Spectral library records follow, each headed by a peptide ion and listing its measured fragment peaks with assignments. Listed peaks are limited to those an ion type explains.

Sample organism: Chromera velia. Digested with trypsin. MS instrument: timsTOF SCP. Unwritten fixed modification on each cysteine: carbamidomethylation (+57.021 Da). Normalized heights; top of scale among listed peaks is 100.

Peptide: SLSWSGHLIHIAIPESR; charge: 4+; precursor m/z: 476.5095
mz = 262.150 | RelativeIntensity = 22 | id = y_2; mz = 282.117 | RelativeIntensity = 22 | id = int. SGH; mz = 364.235 | RelativeIntensity = 8 | id = int. HLI; mz = 373.179 | RelativeIntensity = 13 | id = y_3-18; mz = 391.190 | RelativeIntensity = 8 | id = y_3; mz = 395.202 | RelativeIntensity = 23 | id = int. SGHL
mz = 461.766 | RelativeIntensity = 13 | id = y_8^2; mz = 471.221 | RelativeIntensity = 10 | id = y_4-17; mz = 488.245 | RelativeIntensity = 100 | id = y_4; mz = 568.309 | RelativeIntensity = 6 | id = y_15^3; mz = 601.331 | RelativeIntensity = 13 | id = y_5; mz = 672.365 | RelativeIntensity = 34 | id = y_6
mz = 715.396 | RelativeIntensity = 8 | id = y_13^2; mz = 963.506 | RelativeIntensity = 5 | id = b_9-18
Confidence: secure

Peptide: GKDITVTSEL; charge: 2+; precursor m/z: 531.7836
mz = 243.131 | RelativeIntensity = 62 | id = y_2-18; mz = 283.140 | RelativeIntensity = 20 | id = b_3-18; mz = 298.675 | RelativeIntensity = 17 | id = b_6-18^2; mz = 301.148 | RelativeIntensity = 55 | id = b_3; mz = 318.127 | RelativeIntensity = 56 | id = int. TSE; mz = 348.177 | RelativeIntensity = 37 | id = y_3
mz = 386.238 | RelativeIntensity = 56 | id = a_4; mz = 414.230 | RelativeIntensity = 100 | id = b_4; mz = 497.276 | RelativeIntensity = 13 | id = b_5-18; mz = 515.288 | RelativeIntensity = 52 | id = b_5; mz = 548.293 | RelativeIntensity = 56 | id = y_5; mz = 614.349 | RelativeIntensity = 54 | id = b_6
mz = 649.339 | RelativeIntensity = 13 | id = y_6; mz = 715.407 | RelativeIntensity = 20 | id = b_7; mz = 784.411 | RelativeIntensity = 18 | id = b_8-18; mz = 931.461 | RelativeIntensity = 19 | id = b_9
Confidence: probable

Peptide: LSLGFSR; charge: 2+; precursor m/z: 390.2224
mz = 258.144 | RelativeIntensity = 7 | id = int. SLG; mz = 262.148 | RelativeIntensity = 4 | id = y_2; mz = 296.195 | RelativeIntensity = 4 | id = b_3-18; mz = 392.189 | RelativeIntensity = 4 | id = y_3-17; mz = 409.221 | RelativeIntensity = 19 | id = y_3; mz = 449.214 | RelativeIntensity = 7 | id = y_4-17
mz = 466.240 | RelativeIntensity = 100 | id = y_4; mz = 561.317 | RelativeIntensity = 8 | id = y_5-18; mz = 562.298 | RelativeIntensity = 4 | id = y_5-17; mz = 579.323 | RelativeIntensity = 84 | id = y_5; mz = 648.352 | RelativeIntensity = 7 | id = y_6-18; mz = 649.323 | RelativeIntensity = 3 | id = y_6-17
mz = 666.357 | RelativeIntensity = 81 | id = y_6
Confidence: secure

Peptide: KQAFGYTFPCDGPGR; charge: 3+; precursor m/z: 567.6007
mz = 322.138 | RelativeIntensity = 3 | id = y_6-18^2; mz = 329.193 | RelativeIntensity = 6 | id = y_3; mz = 370.657 | RelativeIntensity = 4 | id = y_7-18^2; mz = 373.117 | RelativeIntensity = 7 | id = int. PCD; mz = 379.664 | RelativeIntensity = 100 | id = y_7^2; mz = 386.212 | RelativeIntensity = 43 | id = y_4
mz = 389.697 | RelativeIntensity = 19 | id = b_7-18^2; mz = 398.703 | RelativeIntensity = 7 | id = b_7^2; mz = 430.137 | RelativeIntensity = 3 | id = int. PCDG; mz = 439.199 | RelativeIntensity = 4 | id = int. AFGY; mz = 453.200 | RelativeIntensity = 12 | id = y_8^2; mz = 463.227 | RelativeIntensity = 6 | id = b_8-18^2
mz = 475.262 | RelativeIntensity = 4 | id = b_4; mz = 483.223 | RelativeIntensity = 3 | id = y_5-18; mz = 501.243 | RelativeIntensity = 40 | id = y_5; mz = 532.284 | RelativeIntensity = 14 | id = b_5; mz = 561.595 | RelativeIntensity = 4 | id = p-18^3; mz = 644.244 | RelativeIntensity = 5 | id = y_6-17
mz = 661.268 | RelativeIntensity = 26 | id = y_6; mz = 667.355 | RelativeIntensity = 7 | id = a_6; mz = 695.352 | RelativeIntensity = 21 | id = b_6; mz = 758.325 | RelativeIntensity = 75 | id = y_7; mz = 778.387 | RelativeIntensity = 11 | id = b_7-18; mz = 796.394 | RelativeIntensity = 17 | id = b_7
mz = 905.394 | RelativeIntensity = 4 | id = y_8; mz = 925.448 | RelativeIntensity = 4 | id = b_8-18; mz = 943.477 | RelativeIntensity = 11 | id = b_8
Confidence: secure